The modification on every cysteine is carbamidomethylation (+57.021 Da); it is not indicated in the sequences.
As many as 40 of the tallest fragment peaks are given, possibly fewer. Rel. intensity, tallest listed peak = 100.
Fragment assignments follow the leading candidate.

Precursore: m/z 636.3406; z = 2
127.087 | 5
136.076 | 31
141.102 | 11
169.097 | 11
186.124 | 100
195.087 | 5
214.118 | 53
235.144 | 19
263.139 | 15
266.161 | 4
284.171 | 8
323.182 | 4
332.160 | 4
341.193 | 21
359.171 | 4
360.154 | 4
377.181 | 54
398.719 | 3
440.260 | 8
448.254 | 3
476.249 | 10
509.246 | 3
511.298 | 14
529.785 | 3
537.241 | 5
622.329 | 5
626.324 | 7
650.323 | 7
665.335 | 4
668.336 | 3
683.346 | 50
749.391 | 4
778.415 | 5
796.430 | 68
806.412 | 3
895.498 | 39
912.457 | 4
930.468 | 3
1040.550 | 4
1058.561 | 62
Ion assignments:
y2: 284.171
y3: 341.193
y4: 440.260
y5: 511.298
y6: 626.324
y7: 683.346
y8: 796.430
y8++: 398.719
y9: 895.498
y9++: 448.254
y10: 1058.561
y10++: 529.785
b2: 214.118
b3: 377.181
b4: 476.249
y2-H2O: 266.161
y3-H2O: 323.182
y7-H2O: 665.335
y8-H2O: 778.415
y10-H2O: 1040.550
b3-H2O: 359.171
b3-NH3: 360.154
a2: 186.124
internal GH: 195.087
internal VY-CO: 235.144
internal VY: 263.139
imm. Y: 136.076
Best match: NVYVIGDAVGHK (confident)
Modifications: none | Elemental formula: C57H90N16O17 | Theoretical neutral mass: 1270.6670 Da | Intensity explained: 90% | Backbone bonds with an ion: 9 of 11 | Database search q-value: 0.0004 | Precursor neutral mass: 1270.667 Da | Order not shown by the fragments: N1-V2, H11-K12

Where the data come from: Sample conditions: organism: microbial mat metagenome (Epsilon- and Gammaproteobacteria); material: filamentous microbial biofilm; setting: shallow-water marine gas vent, about 3 m depth; extract: total protein, Laemmli buffer and urea, in-gel trypsin digest; method: label-free nanoLC-MS/MS, C18, Q Exactive HF, data-dependent acquisition. Proteolysis was carried out with trypsin.